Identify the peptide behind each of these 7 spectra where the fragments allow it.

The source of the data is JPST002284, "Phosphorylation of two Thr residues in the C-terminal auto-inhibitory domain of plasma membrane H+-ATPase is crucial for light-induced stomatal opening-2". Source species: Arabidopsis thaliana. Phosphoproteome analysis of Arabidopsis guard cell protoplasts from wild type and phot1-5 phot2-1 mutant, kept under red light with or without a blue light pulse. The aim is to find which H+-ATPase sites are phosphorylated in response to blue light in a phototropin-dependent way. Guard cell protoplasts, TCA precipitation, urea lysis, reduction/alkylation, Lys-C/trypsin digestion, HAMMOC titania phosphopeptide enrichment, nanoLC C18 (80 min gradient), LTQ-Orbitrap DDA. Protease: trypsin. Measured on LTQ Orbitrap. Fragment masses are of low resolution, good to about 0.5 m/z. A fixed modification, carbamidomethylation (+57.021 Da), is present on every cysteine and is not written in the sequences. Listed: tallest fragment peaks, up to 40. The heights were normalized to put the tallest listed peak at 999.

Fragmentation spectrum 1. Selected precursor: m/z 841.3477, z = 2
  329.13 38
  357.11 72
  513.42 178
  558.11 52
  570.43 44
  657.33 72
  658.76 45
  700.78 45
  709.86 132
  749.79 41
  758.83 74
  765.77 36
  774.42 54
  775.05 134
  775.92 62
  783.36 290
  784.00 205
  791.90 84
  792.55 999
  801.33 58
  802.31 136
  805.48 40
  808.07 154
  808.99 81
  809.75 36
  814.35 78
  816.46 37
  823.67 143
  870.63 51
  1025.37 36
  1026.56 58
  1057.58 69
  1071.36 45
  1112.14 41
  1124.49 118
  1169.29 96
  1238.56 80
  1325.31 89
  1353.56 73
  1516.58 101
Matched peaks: [(357.11, "b3"), (513.42, "b5"), (558.11, "y4"), (570.43, "b6"), (657.33, "y5"), (709.86, "b15-H3PO4++"), (758.83, "b15++"), (783.36, "b9-H3PO4 or y7-H2O"), (792.55, "parent-H3PO4++"), (801.33, "y7"), (870.63, "b10-H3PO4"), (1025.37, "b11"), (1026.56, "b12-H3PO4"), (1071.36, "y11-H3PO4"), (1124.49, "b12"), (1169.29, "y11"), (1238.56, "b13"), (1325.31, "y13"), (1353.56, "b14"), (1516.58, "b15")]
Possible sequences:
* RTVGVGS[Phospho]GSSGVNDYM[Oxidation] | fair, 70%
* RTVGVGSGS[Phospho]SGVNDYM[Oxidation] | speculative, 15%
* RTVGVGSGSS[Phospho]GVNDYM[Oxidation] | speculative, 10%
The doubt is over which residue is modified.

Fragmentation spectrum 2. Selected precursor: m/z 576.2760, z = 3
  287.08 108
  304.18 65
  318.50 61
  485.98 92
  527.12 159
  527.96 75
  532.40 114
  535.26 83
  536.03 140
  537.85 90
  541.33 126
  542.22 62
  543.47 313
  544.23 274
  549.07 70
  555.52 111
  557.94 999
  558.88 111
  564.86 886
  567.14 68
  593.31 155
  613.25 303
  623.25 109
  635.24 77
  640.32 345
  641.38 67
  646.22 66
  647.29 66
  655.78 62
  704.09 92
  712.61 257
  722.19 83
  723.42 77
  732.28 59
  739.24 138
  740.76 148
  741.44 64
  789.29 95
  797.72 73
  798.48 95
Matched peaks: [(287.08, "y3-NH3"), (304.18, "y3"), (527.12, "b5"), (527.96, "b5 13C"), (532.40, "b10-H2O++ or y5"), (541.33, "b10++"), (623.25, "b6-NH3"), (640.32, "b6"), (641.38, "b6 13C"), (646.22, "y6"), (655.78, "b12++"), (712.61, "b13++"), (739.24, "b7"), (740.76, "b14++")]
Possible sequences:
* NNINAIVNNNNDLGNN | good, 90%
Modified residues: none
Matched intensity: 29%
Order not shown by the fragments: N1-A5, N11-D12

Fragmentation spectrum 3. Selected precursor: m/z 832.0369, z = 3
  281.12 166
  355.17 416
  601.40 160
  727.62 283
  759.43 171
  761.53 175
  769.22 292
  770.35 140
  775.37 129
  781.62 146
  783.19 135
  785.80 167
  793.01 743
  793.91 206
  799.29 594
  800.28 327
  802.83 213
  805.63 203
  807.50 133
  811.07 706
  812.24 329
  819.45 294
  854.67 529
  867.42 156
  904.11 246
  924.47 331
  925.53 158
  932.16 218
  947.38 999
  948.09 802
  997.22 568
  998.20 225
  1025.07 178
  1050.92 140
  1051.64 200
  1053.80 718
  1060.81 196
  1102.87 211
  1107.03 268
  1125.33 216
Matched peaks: [(601.40, "b6"), (727.62, "y11++"), (761.53, "y6"), (785.80, "b14++"), (799.29, "parent-H3PO4+++"), (805.63, "y13-H3PO4++"), (811.07, "y12++"), (854.67, "y13++"), (867.42, "b15++"), (904.11, "y14++"), (924.47, "y7"), (925.53, "y7 13C"), (932.16, "b16++"), (947.38, "y15++"), (997.22, "y16++"), (1025.07, "b17++"), (1051.64, "b18-H2O++"), (1053.80, "y17++"), (1060.81, "b18++"), (1102.87, "y18++"), (1125.33, "b19++")]
Possible sequences:
* DSSVLVSVSS[Phospho]PM[Oxidation]REYEWAEAR | good, 90%
* DSSVLVSVS[Phospho]SPM[Oxidation]REYEWAEAR | speculative, 10%
The doubt is over which residue is modified.
Modified residues: phosphorylation on S10 and oxidation on M12
Matched intensity: 58%
Order not shown by the fragments: D1-S3, P11-E14, A20-R21

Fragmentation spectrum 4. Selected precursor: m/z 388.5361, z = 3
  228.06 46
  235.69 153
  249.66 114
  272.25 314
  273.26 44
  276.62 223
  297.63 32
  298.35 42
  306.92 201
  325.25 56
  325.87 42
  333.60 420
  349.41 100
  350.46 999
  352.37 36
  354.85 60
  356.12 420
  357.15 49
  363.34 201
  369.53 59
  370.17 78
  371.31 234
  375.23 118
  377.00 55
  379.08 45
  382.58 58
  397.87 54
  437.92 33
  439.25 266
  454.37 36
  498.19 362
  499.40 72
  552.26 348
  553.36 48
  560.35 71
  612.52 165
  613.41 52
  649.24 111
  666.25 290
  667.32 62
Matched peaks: [(249.66, "b4++"), (272.25, "y2 or b2"), (276.62, "y4++"), (306.92, "b5++"), (333.60, "y5++"), (350.46, "y8+++"), (356.12, "parent-H3PO4+++"), (363.34, "b6++"), (439.25, "y3"), (454.37, "y4-H3PO4"), (498.19, "b4"), (552.26, "y4"), (553.36, "y4 13C"), (612.52, "b5"), (613.41, "b5 13C"), (666.25, "y5"), (667.32, "y5 13C")]
Possible sequences:
* DRLINLS[Phospho]PR | firm, 98%
Modified residues: phosphorylation on S7
Matched intensity: 73%
Order not shown by the fragments: R2-I4, S7-R9

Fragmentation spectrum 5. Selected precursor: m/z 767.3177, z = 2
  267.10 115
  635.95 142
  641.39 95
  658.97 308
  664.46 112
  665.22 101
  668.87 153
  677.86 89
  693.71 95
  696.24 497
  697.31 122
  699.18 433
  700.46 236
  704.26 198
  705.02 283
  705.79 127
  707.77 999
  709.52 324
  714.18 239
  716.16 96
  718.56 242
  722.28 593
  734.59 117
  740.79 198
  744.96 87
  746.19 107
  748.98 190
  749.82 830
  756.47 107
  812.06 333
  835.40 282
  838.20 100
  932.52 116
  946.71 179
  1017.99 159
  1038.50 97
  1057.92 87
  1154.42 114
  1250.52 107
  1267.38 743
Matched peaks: [(267.10, "y2"), (699.18, "b6"), (704.26, "y6-H2O"), (714.18, "b7-H3PO4"), (718.56, "parent-H3PO4++"), (722.28, "y6"), (835.40, "y7"), (1154.42, "b10"), (1250.52, "b11-NH3"), (1267.38, "b11")]
Possible sequences:
* TSS[Phospho]PMDINNNLFT | fair, 70%
* TS[Phospho]SPMDINNNLFT | speculative, 15%
The doubt is over which residue is modified.

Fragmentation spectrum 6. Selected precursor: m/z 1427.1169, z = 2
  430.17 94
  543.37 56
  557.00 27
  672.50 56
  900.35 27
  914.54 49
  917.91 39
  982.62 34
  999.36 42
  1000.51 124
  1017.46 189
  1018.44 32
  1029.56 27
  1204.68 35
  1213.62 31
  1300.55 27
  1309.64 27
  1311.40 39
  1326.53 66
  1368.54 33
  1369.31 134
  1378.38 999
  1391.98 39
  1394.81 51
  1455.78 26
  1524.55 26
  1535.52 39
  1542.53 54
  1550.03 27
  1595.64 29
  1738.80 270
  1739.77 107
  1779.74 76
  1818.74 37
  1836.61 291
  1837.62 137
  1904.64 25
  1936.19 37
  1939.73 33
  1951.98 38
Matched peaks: [(430.17, "y4"), (543.37, "y5"), (672.50, "y6"), (900.35, "b9-H2O"), (914.54, "y8"), (999.36, "b10-H2O"), (1000.51, "b10-NH3"), (1017.46, "b10"), (1018.44, "b10 13C"), (1029.56, "y9"), (1204.68, "y21++"), (1213.62, "y11-H3PO4"), (1300.55, "b13"), (1311.40, "y11"), (1378.38, "parent-H3PO4++"), (1455.78, "y13-H3PO4"), (1524.55, "b15-H2O"), (1535.52, "y13-H2O"), (1542.53, "b15"), (1738.80, "y16-H3PO4"), (1739.77, "y16-H3PO4 13C"), (1779.74, "y15"), (1818.74, "y16-H2O"), (1836.61, "y16"), (1837.62, "y16 13C"), (1939.73, "b18"), (1951.98, "y18-H3PO4")]
Possible sequences:
* SGGMLETQNVGPEEIS[Phospho]DDEIELPEGK | firm, 99%
Modified residues: phosphorylation on S16
Matched intensity: 84%
Order not shown by the fragments: S1-L5, E6-V10, P12-E13, E14-I15, S16-D17, E19-I20, P23-K26

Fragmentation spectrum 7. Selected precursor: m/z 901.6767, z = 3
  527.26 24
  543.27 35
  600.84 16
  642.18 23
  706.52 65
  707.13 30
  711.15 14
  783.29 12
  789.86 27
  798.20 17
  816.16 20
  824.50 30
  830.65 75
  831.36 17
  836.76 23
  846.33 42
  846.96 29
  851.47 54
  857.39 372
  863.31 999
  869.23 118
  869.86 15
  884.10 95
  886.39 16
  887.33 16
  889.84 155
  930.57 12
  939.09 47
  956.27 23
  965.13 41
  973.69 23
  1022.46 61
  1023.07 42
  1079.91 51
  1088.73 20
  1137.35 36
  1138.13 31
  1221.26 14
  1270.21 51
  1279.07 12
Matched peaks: [(543.27, "y9++"), (642.18, "b6-H2O"), (706.52, "y12++"), (789.86, "y13++"), (846.33, "y15-H3PO4++"), (869.23, "parent-H3PO4+++"), (939.09, "y16++"), (973.69, "y17-H3PO4++"), (1022.46, "y17++"), (1079.91, "y18++"), (1088.73, "y19-H3PO4++"), (1137.35, "y19++")]
Possible sequences:
* EQGDDDS[Phospho]SPNS[Phospho]PNDRTESSHLQK | good, 85%
* EQGDDDSS[Phospho]PNS[Phospho]PNDRTESSHLQK | speculative, 10%
The doubt is over which residue is modified.
Modified residues: phosphorylation on S7 and phosphorylation on S11
Matched intensity: 20%
Order not shown by the fragments: E1-D4, S8-N10, P12-D14, R15-K23